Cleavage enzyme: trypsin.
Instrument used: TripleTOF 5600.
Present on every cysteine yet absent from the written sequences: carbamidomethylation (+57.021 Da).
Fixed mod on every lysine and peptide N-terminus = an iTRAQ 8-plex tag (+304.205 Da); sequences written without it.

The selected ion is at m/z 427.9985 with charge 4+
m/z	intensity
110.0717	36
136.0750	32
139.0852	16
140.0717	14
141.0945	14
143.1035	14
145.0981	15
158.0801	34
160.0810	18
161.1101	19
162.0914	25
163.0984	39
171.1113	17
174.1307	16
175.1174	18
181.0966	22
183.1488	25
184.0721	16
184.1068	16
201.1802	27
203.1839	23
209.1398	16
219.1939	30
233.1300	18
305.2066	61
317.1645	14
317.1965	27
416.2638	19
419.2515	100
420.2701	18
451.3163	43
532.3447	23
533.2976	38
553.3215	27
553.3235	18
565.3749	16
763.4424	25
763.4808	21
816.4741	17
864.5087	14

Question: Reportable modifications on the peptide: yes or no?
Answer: No reportable modification.

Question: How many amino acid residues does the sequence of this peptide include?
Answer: Peptide length = 13 residues.

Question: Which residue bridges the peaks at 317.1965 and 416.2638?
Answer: The spacing of 99.0673 matches valine (V), whose residue mass is 99.0684.

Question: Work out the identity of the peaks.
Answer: y1 +R = 175.1174; y3 +AA = 317.1965; y4 +V = 416.2638; y5 +H = 553.3215; y7 +PL = 763.4424; y8 +T = 864.5087; y10(2+) +LQ = 553.3235; b1 +N = 419.2515; b2 +N = 533.2976; imm(H) = 110.0717

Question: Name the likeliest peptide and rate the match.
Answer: NNALQTPLHVAAR
How sure: 99%

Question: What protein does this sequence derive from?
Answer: Ankyrin repeat domain 44 (ANKRD44, A0ABI7ZVZ0), residues 939 to 951.

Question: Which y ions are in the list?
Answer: y1, y3, y4, y5, y7, y8 and y10.